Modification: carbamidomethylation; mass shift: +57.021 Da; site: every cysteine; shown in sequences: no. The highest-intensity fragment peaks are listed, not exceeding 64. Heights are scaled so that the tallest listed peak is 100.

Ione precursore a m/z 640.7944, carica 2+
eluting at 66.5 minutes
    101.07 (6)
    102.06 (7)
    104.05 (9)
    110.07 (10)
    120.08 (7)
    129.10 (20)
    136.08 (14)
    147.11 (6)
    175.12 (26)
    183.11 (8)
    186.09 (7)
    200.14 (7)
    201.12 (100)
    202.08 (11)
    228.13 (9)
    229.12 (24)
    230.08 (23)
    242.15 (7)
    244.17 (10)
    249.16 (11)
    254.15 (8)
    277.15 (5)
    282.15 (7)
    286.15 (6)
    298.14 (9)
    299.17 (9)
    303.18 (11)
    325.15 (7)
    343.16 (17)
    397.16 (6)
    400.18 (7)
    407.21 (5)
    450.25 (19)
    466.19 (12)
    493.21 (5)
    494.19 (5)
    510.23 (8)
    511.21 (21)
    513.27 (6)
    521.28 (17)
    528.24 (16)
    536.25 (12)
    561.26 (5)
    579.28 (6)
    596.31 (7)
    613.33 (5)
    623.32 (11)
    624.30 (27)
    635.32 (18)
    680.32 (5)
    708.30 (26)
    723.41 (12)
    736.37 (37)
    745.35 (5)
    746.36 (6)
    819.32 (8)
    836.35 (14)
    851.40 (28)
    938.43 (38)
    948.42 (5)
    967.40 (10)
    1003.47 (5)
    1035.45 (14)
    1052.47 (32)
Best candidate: DLNSDTNAFQR, 0.99
Formula: C52H81N17O21
Theoretical neutral mass: 1279.5793 Da
Intensity explained: 50%
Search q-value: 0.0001
Source protein: V-type proton ATPase subunit a (DPMN_026949, A0A9D4RD15)
Measured neutral mass: 1279.574 Da
Order taken from the database: D1-L2
Peak labels: 175.12 [y1]; 303.18 [y2]; 450.25 [y3]; 521.28 [y4]; 635.32 [y5]; 736.37 [y6]; 851.40 [y7]; 938.43 [y8]; 1052.47 [y9]; 229.12 [b2]; 343.16 [b3]; 1035.45 [y9-17]; 325.15 [b3-18]; 201.12 [a2]; 186.09 [int(NA)]; 200.14 [int(LN-28)]; 202.08 [int(NS)]; 228.13 [int(LN)]; 101.07 [immonium Q]; 120.08 [immonium F]

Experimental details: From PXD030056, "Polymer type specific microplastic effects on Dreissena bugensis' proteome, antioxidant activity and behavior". Source organism: Dreissena rostriformis bugensis. The sample: material: digestive gland. Protease: trypsin. Which instrument? Q Exactive HF-X.